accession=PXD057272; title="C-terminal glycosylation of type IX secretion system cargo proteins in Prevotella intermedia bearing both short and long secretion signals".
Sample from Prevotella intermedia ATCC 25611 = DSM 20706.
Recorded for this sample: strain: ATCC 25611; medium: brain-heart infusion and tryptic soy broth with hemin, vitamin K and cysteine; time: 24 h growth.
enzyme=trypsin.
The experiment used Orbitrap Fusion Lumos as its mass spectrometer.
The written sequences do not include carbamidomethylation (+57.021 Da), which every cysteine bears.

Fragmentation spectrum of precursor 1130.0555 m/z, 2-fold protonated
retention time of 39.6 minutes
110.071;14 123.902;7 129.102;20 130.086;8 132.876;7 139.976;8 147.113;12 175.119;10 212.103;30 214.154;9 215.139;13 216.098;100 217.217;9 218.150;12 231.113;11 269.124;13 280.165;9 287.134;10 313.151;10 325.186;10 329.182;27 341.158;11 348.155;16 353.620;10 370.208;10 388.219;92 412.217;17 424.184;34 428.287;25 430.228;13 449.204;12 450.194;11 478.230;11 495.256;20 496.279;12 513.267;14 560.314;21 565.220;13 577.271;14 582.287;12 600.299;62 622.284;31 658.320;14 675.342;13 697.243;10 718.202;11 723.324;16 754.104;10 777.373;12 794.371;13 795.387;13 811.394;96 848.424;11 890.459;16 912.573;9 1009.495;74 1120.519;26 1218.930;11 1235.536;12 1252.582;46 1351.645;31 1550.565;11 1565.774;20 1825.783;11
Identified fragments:
129.102 y1-H2O+
130.086 y1-NH3+
147.113 y1+
212.103 int PN
215.139 int IT
216.098 b2+
313.151 int TPN
329.182 b3+
370.208 y4-H2O+
388.219 y4+
412.217 b4-H2O+
424.184 int PNPD
430.228 b4+
513.267 b5-H2O+
582.287 y6-H2O+
600.299 y6+
622.284 int PTPNPD
777.373 b7-H2O+
794.371 y8-NH3+
795.387 b7+
811.394 y8+
890.459 b8-H2O+
1009.495 y10+
1120.519 y11-H2O+
1252.582 y12+
1351.645 y13+
1565.774 y15+
Plausible peptides:
#1 SQITTYTLVNEPTPNPDPSGK (0.99)
PTMs: none; Chemical formula: C98H155N25O36; Matched intensity: 66%; Bond coverage: 12 of 20; Precursor neutral mass: 2258.096 Da; Specificity: one end was not made by the enzyme; Order not shown by the fragments: S1-Q2, T5-Y6, N10-E11, P12-T13, P14-N15, P16-D17, P18-G20